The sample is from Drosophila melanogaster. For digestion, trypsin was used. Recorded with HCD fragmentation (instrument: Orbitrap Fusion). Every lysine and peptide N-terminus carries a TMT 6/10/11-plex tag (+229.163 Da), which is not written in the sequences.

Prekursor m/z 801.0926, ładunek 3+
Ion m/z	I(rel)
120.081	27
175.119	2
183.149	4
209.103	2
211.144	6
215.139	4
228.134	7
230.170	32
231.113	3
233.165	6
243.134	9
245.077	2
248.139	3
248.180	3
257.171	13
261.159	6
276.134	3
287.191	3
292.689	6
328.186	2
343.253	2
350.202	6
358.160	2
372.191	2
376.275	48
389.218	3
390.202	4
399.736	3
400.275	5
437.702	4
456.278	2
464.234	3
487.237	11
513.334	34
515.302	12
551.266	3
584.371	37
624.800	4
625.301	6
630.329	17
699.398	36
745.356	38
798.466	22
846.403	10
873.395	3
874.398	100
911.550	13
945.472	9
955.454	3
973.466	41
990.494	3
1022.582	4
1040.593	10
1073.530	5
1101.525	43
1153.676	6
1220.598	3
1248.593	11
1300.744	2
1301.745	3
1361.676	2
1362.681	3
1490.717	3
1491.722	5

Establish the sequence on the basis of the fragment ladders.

Precursor at m/z 801.0926 and 3+, hence neutral mass 2400.256 Da.

y ions read from the C-terminal end; the starting point is water plus a proton (19.018):
y1 376.275: +357.257 = K(+229.16)
y2 513.334: +137.059 = H
y3 584.371: +71.037 = A
y4 699.398: +115.027 = D
y5 798.466: +99.068 = V
y6 911.550: +113.084 = L/I
y7 1040.593: +129.043 = E
y8 1153.676: +113.083 = L/I
y9 1300.744: +147.068 = F
Final y -> MH+: 1100.52 = residues left unassigned

b ions read from the N-terminal end; the starting point is a proton (1.007):
b1 287.191: +286.184 = G with the terminal +229.16
b2 400.275: +113.084 = L/I
b3 515.302: +115.027 = D
b4 630.329: +115.027 = D
b5 745.356: +115.027 = D
b6 874.398: +129.042 = E
b7 973.466: +99.068 = V
b8 1101.525: +128.059 = Q
b9 1248.593: +147.068 = F
b10 1361.676: +113.083 = L/I
b11 1490.717: +129.041 = E

Sequence matched: GLDDDEVQFLELVDAHK (theoretical mass 2400.258 Da). The ladders do not distinguish L from I.

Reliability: 0.99
Peaks accounted for:
y1+ 376.275
y2+ 513.334
y2++ 257.171
y3+ 584.371
y3++ 292.689
y4+ 699.398
y4++ 350.202
y5+ 798.466
y5++ 399.736
y6+ 911.550
y6++ 456.278
y7+ 1040.593
y8+ 1153.676
y9+ 1300.744
b1+ 287.191
b2+ 400.275
b3+ 515.302
b4+ 630.329
b5+ 745.356
b6+ 874.398
b7+ 973.466
b8+ 1101.525
b9+ 1248.593
b10+ 1361.676
b11+ 1490.717
y7-H2O+ 1022.582
b7-H2O+ 955.454
a6+ 846.403
a7+ 945.472
a8+ 1073.530
a9+ 1220.598
internal AH 209.103
internal LE-CO 215.139
internal VQ 228.134
internal FL-CO 233.165
internal LE 243.134
internal DE 245.077
internal QF-CO 248.139
internal FL 261.159
internal QF 276.134
internal LVD 328.186
internal FLE-H2O 372.191
internal QFL 389.218
internal FLE 390.202
imm. F 120.081
tag ion 230.170
y9+ 13C 1301.745
b10+ 13C 1362.681
b11+ 13C 1491.722